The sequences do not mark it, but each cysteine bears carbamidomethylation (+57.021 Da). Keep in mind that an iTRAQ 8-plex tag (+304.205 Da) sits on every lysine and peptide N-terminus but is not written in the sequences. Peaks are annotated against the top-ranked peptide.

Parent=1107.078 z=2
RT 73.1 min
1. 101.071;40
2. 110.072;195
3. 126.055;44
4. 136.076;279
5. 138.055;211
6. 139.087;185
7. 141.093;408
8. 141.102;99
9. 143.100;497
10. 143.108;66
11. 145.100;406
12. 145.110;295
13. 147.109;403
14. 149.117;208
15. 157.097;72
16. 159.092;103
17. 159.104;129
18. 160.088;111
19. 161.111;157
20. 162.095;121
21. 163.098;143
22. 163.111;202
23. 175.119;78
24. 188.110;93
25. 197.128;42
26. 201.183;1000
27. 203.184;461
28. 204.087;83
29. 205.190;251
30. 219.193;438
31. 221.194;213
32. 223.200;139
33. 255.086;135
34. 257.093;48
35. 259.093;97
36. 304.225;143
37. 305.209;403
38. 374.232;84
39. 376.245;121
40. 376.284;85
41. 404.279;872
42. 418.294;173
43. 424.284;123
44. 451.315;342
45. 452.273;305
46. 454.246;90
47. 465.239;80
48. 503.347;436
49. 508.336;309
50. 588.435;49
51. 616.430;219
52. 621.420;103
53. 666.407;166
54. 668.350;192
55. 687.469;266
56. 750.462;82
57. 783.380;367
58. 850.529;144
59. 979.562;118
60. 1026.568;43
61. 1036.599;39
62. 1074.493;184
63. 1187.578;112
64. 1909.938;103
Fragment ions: y1 +K 451.32; y2 +G 508.34; y3 +L 621.42; y4 +E 750.46; y6 +FE 1026.57; b1 +F 452.27; b3 +TD 668.35; b4 +D 783.38; b6 +YQ 1074.49; b7 +L 1187.58; a1 424.28; imm. Q 101.07; imm. Y 136.08; intact tag 305.21
Best candidate: FTDDYQLFEELGK
P(correct): 0.99
Other candidates: none in contention
Modified residues: only the fixed ones
Share of listed intensity explained: 22%
Protein match: Calcium/calmodulin-dependent protein kinase type II subunit gamma (CAMK2G, Q13555)
Species: Homo sapiens
Stretches of unproven order: T2-D3, Y5-Q6, F8-E9

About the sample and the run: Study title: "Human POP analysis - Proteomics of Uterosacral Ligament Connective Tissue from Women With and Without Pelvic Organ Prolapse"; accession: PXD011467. The biological source of the sample is Homo sapiens. Conditions of this sample: material: uterosacral ligament connective tissue. Digestion enzyme: trypsin. The mass spectrometer was Q Exactive.